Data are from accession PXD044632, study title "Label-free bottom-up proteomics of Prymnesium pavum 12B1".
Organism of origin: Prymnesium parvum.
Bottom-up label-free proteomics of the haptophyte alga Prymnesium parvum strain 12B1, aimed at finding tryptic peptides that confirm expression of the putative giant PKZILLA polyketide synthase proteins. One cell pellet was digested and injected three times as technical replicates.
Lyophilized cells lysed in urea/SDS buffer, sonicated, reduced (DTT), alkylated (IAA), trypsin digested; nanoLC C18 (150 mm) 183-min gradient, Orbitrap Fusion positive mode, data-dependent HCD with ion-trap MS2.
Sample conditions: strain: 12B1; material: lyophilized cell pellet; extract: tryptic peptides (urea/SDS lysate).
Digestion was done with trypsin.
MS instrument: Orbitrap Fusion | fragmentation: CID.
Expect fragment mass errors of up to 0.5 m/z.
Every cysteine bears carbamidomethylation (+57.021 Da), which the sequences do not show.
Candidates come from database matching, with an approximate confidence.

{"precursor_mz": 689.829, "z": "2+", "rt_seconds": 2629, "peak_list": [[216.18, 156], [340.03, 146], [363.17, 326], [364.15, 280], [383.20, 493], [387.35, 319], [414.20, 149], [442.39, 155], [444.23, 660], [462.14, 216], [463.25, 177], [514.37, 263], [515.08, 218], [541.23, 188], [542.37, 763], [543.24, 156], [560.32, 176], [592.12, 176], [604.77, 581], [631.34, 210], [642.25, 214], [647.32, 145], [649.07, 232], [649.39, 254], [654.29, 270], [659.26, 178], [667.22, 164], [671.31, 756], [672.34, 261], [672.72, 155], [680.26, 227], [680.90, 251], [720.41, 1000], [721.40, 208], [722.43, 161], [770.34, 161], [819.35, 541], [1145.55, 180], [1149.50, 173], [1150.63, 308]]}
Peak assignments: {"y3": 363.17, "y6": 592.12, "y7": 649.39, "y8": 720.41, "y9": 819.35, "y12^2": 604.77, "y13^2": 654.29, "b5": 560.32, "b6": 659.26, "b12": 1145.55, "y2-H2O": 216.18, "b4-H2O": 414.20, "b5-H2O": 542.37, "b6-NH3": 642.25, "b8-NH3": 770.34, "a6 or y7-H2O": 631.34, "precursor-H2O^2": 680.90, "y8 M+1": 721.40}
Peptide matches: {"AVFNQVAGGGDESK": 0.99}
Formula: C58H91N17O22
Theoretical neutral mass: 1377.6525 Da
Bond coverage: 8 of 13
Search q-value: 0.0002
Neutral mass: 1377.643 Da